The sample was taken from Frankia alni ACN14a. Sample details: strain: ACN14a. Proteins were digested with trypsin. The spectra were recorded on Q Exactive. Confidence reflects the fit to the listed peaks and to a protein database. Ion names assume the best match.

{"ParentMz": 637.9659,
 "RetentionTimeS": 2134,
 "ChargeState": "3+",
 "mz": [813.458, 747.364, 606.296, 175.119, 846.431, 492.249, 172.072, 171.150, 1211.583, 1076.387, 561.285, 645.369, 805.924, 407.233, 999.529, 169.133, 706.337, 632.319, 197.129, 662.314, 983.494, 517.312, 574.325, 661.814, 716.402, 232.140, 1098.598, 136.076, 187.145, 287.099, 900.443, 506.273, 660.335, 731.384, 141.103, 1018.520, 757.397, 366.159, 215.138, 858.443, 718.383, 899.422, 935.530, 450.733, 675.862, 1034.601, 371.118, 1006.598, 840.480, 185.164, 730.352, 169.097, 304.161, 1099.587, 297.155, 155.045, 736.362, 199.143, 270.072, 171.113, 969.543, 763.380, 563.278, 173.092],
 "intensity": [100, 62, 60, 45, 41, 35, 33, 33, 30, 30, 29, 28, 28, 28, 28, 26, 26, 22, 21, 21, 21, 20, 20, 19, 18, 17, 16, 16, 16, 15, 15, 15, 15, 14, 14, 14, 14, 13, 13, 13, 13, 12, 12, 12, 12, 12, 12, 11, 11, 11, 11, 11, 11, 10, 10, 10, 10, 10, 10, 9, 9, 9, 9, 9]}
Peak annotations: b2-17 155.045; b2 172.072; y1 175.119; b3-17 270.072; b3 287.099; y2 304.161; int(PMH) 366.159; b4-17 371.118; y9^2+ 492.249; y11^2+ 606.296; y6 660.335; y12-18^2+ 661.814; y12-18^2+ M+1 662.314; y13^2+ 706.337; y7 747.364; y8 846.431; y17^2+ 899.422; y9 983.494; y11 1211.583
Peptide matches:
* NGDTLAEPMHVSGGELER 99%
Mods: none | Theoretical neutral mass: 1910.8792 Da | From protein: site-specific DNA-methyltransferase (adenine-specific) (FRAAL4992, Q0RFV7) | Location: 270-287 | Taxon: Frankia alni | Observed mass: 1910.876 Da